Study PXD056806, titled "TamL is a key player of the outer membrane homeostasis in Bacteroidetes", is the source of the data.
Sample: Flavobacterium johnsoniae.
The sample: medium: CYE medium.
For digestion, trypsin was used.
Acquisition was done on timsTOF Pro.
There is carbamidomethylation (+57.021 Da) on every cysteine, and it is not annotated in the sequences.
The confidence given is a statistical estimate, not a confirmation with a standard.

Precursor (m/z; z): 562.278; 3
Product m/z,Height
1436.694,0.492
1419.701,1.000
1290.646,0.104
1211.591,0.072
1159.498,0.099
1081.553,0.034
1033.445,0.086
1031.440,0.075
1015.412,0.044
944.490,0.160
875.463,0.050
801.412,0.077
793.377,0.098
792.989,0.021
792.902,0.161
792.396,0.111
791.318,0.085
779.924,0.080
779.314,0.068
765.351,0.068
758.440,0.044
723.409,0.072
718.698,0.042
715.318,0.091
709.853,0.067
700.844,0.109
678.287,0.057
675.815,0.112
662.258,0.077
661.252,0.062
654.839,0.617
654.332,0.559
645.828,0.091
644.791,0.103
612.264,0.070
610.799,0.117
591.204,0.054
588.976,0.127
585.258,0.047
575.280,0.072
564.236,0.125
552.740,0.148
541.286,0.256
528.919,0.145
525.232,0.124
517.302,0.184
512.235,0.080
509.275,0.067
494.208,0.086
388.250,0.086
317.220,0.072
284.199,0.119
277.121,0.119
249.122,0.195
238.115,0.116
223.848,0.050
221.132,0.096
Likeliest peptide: TFEPEHADQLEAGIK
ID confidence: firm
Could also be: none
Molecular formula: C74H113N19O26 | Theoretical neutral mass: 1683.8104 Da | Bond coverage: 9 of 14 | From protein: Iron complex outermembrane recepter protein (SAMN05444388_10522, A0A1M5NIL7) | Residues: 608-622 | Protein's organism: Flavobacterium johnsoniae | Precursor neutral mass: 1683.812 Da | Residues the ladder does not order: P4-E5, A7-D8, Q9-L10, G13-K15
Annotated peaks: 1419.701 -> y13-NH3+; 654.839 -> y12++ 13C; 654.332 -> y12++; 1436.694 -> y13+; 541.286 -> y10++; 249.122 -> b2+; 517.302 -> y5+; 792.902 -> y14++ 13C; 944.490 -> y9+; 675.815 -> b12-H2O++; 792.396 -> y14++; 1290.646 -> y12-NH3+; 221.132 -> a2+; 645.828 -> y12-NH3++; 388.250 -> y4+; 317.220 -> y3+; 709.853 -> y13-H2O++; 678.287 -> int PEHADQ; 758.440 -> y7+; 1081.553 -> y10+